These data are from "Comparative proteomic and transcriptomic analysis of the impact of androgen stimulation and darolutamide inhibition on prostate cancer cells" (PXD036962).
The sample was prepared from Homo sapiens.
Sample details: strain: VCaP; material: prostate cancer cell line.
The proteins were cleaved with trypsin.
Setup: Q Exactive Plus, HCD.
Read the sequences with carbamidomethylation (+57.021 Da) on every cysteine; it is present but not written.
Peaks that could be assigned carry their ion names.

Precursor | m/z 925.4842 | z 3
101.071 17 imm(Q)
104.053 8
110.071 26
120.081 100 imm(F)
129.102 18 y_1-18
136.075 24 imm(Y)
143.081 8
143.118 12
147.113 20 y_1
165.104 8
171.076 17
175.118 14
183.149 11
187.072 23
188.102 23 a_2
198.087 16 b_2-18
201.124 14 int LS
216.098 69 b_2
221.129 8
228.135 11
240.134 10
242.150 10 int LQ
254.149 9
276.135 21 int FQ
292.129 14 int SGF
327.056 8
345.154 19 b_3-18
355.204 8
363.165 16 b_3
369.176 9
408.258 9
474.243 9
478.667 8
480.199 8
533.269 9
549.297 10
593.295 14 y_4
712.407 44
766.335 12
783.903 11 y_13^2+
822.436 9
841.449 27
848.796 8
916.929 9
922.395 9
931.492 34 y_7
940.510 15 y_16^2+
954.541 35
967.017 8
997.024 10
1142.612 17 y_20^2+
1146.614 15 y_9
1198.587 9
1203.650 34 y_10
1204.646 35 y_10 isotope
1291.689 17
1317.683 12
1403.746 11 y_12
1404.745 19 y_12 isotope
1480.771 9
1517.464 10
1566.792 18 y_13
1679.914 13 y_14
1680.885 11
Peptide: NTFQSGFLSILYSIGSKPLQIW[Dioxidation]DK
Confidence: fairly confident, 85%
Chemical formula: C129H196N30O38
Error: -0.7 ppm
Intensity explained: 56%
Backbone bonds with an ion: 12 of 23